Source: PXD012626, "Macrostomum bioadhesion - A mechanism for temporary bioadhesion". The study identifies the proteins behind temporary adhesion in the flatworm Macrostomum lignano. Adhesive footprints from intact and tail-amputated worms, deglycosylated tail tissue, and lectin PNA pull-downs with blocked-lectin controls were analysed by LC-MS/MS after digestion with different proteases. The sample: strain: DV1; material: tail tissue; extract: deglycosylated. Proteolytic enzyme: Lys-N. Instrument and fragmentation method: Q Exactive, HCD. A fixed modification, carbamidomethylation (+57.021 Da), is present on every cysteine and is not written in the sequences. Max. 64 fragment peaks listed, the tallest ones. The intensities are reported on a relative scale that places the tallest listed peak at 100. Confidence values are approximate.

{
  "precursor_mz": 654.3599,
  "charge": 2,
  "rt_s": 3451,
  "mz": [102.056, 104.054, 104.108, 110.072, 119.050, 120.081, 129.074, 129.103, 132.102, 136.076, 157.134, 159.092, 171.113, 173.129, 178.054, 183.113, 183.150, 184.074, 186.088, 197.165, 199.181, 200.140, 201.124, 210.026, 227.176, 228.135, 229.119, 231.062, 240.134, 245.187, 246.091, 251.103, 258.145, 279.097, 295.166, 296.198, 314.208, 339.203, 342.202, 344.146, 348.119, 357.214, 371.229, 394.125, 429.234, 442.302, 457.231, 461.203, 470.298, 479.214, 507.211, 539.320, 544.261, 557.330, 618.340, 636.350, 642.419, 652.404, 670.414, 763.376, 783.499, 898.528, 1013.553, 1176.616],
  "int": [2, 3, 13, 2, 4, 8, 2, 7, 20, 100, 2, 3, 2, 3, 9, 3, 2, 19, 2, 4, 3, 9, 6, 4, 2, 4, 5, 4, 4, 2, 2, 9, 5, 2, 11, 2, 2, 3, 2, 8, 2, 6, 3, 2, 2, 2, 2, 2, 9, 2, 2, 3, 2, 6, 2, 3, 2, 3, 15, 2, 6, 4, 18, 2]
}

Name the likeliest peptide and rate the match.
KEVLSLLDDYL (confidence 0.99)

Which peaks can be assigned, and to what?
132.102: y1, 295.166: y2, 258.145: b2, 357.214: b3, 470.298: b4, 557.330: b5, 670.414: b6, 783.499: b7, 898.528: b8, 1013.553: b9, 1176.616: b10, 507.211: y4-H2O, 240.134: b2-H2O, 339.203: b3-H2O, 539.320: b5-H2O, 652.404: b6-H2O, 442.302: a4, 642.419: a6, 173.129: internal LS-CO, 183.113: internal LS-H2O, 199.181: internal LL-CO, 201.124: internal LS, 227.176: internal LL, 229.119: internal EV, 231.062: internal DD, 251.103: internal DY-CO, 279.097: internal DY, 296.198: internal LSL-H2O, 314.208: internal LSL, 342.202: internal EVL, 344.146: internal LDD, 394.125: internal DDY, 429.234: internal EVLS, 457.231: internal LLDD, 102.056: imm E, 136.076: imm Y

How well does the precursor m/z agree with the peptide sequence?
We calculate m/z 654.3583, so the error is +2.5 ppm.

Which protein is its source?
14_3_3 domain-containing protein (A0A1I8IT57), residues 109 to 119 (not unique: other genes encoding it, 1).

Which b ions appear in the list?
b2, b3, b4, b5, b6, b7, b8, b9 and b10.